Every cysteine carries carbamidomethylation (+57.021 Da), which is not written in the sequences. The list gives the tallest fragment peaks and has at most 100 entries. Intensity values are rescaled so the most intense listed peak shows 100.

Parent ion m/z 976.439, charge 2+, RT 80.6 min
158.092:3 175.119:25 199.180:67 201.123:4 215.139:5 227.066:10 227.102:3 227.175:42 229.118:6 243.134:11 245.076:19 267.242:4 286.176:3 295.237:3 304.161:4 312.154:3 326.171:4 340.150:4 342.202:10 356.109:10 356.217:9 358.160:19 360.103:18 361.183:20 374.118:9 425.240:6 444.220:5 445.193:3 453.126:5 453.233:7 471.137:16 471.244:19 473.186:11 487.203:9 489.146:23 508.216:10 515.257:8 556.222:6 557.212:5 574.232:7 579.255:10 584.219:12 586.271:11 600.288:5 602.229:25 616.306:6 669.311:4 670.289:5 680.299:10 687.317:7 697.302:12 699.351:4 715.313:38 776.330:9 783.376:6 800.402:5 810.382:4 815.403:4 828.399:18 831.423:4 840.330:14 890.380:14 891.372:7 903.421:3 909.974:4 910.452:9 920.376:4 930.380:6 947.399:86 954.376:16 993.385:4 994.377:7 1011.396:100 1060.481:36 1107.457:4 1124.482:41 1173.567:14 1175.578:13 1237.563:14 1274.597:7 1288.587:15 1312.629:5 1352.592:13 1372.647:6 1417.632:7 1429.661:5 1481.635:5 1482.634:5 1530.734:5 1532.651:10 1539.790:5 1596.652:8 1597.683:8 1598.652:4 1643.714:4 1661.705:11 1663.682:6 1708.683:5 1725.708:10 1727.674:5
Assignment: IIEDEDLLGNCTAM[Oxidation]GER [very strong]
Modified residues: oxidation on M14
Elemental formula: C78H130N22O32S2
Matched intensity: 78%
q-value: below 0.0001
Taxon: Ruegeria pomeroyi
Stretches of unproven order: none
Assignments: y(1)-NH3 (158.092), y(1) (175.119), a(2) (199.180), internal DL-CO (201.123), internal IE-CO (215.139), internal ED-H2O (227.066), b(2) (227.175), internal DL (229.118), internal IE (243.134), internal ED (245.076), y(2) (304.161), internal IED-H2O (340.150), internal DLL (342.202), internal EDE-H2O (356.109), b(3) (356.217), internal IED (358.160), internal DED (360.103), y(3) (361.183), internal EDE (374.118), y(4)-CH4SO (444.220), b(4)-H2O (453.233), b(4) (471.244), internal DEDL (473.186), internal IEDE (487.203), internal EDED (489.146), y(4) (508.216), y(5)-CH4SO (515.257), y(5) (579.255), b(5) (600.288), y(6)-CH4SO (616.306), y(6) (680.299), a(6) (687.317), b(6)-H2O (697.302), b(6) (715.313), y(7)-CH4SO (776.330), a(7) (800.402), b(7)-H2O (810.382), b(7) (828.399), y(7) (840.330), y(8)-CH4SO (890.380), y(9)-CH4SO (947.399), y(8) (954.376), y(9)-H2O (993.385), y(9)-NH3 (994.377), y(9) (1011.396), y(10)-CH4SO (1060.481), y(10)-NH3 (1107.457), y(10) (1124.482), y(11)-CH4SO (1173.567), y(11) (1237.563), y(12)-CH4SO (1288.587), y(12) (1352.592), y(13)-CH4SO (1417.632), y(13) (1481.635), y(13) iso1 (1482.634), y(14) (1596.652), y(15)-CH4SO (1661.705), y(15)-NH3 (1708.683), y(15) (1725.708)

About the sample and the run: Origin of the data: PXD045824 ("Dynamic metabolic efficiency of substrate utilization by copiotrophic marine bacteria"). Species in the dataset: Alteromonas macleodii and Ruegeria pomeroyi DSS-3. Digestion of the proteins employed trypsin. For these measurements the instrument was Orbitrap Fusion.